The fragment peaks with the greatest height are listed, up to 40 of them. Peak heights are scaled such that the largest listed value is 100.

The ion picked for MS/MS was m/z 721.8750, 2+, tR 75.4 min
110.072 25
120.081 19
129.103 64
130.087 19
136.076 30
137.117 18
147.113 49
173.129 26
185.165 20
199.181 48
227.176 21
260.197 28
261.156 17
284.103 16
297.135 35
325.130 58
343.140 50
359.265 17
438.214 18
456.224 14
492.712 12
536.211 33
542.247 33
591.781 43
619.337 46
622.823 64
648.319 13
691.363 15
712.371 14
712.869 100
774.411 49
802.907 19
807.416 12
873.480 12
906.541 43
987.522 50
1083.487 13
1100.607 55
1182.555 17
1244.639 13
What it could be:
#1 [+42.0106]-YHINVGGGSIAANK (85%)
Error: +2.8 ppm | Share of listed intensity explained: 53% | Bond coverage: 7 of 13
Explained peaks:
mz,ion
110.072,imm(H)
129.103,y1-18
130.087,y1-17
136.076,imm(Y)
147.113,y1
261.156,y2
325.130,b2-18
343.140,b2
438.214,b3-18
456.224,b3
619.337,y13^2+
712.869,precursor-18^2+
774.411,y9
873.480,y10
987.522,y11
1100.607,y12

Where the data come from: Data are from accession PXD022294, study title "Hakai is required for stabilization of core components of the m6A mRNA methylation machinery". The sample was taken from Drosophila melanogaster. Experimental condition: strain: S2R+; material: cells; silac mix: Hakai knockdown (heavy) vs lacZ control knockdown (light), forward. Proteins were proteolysed with trypsin. Fragment spectra were generated by HCD and measured on Q Exactive Plus.